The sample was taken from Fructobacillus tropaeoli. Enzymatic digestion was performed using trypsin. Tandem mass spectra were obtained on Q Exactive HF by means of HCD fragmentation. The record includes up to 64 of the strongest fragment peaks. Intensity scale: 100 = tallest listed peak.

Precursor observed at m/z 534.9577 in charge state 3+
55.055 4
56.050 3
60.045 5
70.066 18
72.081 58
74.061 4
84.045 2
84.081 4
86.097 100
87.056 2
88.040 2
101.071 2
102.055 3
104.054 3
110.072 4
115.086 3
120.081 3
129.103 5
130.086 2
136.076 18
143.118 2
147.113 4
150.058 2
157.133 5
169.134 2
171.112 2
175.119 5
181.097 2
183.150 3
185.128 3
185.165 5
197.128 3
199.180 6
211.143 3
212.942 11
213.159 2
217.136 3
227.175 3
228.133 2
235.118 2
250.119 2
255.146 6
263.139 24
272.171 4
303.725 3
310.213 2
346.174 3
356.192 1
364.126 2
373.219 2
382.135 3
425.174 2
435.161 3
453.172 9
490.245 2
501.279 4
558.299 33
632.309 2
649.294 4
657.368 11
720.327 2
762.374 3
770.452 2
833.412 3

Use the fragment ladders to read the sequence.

The precursor appears at m/z 534.9577 with charge 3+; its neutral mass is 1601.851 Da.

y ions, from the C-terminus, starting at water plus a proton (19.018):
y1 175.119: +156.101 = R
y2 272.171: +97.052 = P
y3 373.219: +101.048 = T
y4 501.279: +128.060 = Q
y5 558.299: +57.020 = G
y6 657.368: +99.069 = V
y7 770.452: +113.084 = L/I
Delta (MH+ - last y): 832.41 = an unassigned stretch

We read the b series from the N-terminus, starting from a proton (1.007):
b 382.135: +381.128 = an unassigned stretch
b 453.172: +71.037 = A
b 649.294: +196.122 = a gap that fits P + V (order open)
b 762.374: +113.080 = L/I
b 833.412: +71.038 = A

Combined: [381.128 Da]A[196.122 Da]LALVGQTPR. These steps give only the mass of each gap. L = Leu or Ile.

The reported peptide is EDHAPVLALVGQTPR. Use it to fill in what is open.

381.128 Da is EDH, whose residues add up to 381.128.
196.122 Da is PV, whose residues add up to 196.121.
The peptide's calculated mass is 1601.853 Da.

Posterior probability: 0.99
Ion assignments: 86.097 [imm L/I] | 72.081 [imm V] | 558.299 [y5+] | 70.066 [imm P] | 657.368 [y6+] | 453.172 [b4+] | 255.146 [y2-NH3+] | 185.165 [VL-CO internal] | 157.133 [LA-CO internal] | 175.119 [y1+] | 501.279 [y4+] | 74.061 [imm T] | 110.072 [imm H] | 272.171 [y2+] | 649.294 [b6+] | 382.135 [b3+] | 435.161 [b4-H2O+] | 185.128 [LA internal] | 102.055 [a1+] | 833.412 [b8+] | 762.374 [b7+] | 197.128 [PV internal] | 101.071 [imm Q] | 84.045 [imm E-H2O] | 373.219 [y3+] | 770.452 [y7+] | 213.159 [VL internal] | 169.134 [PV-CO internal] | 364.126 [b3-H2O+] | 310.213 [PVL internal] | 425.174 [a4+] | 88.040 [imm D] | 356.192 [y3-NH3+]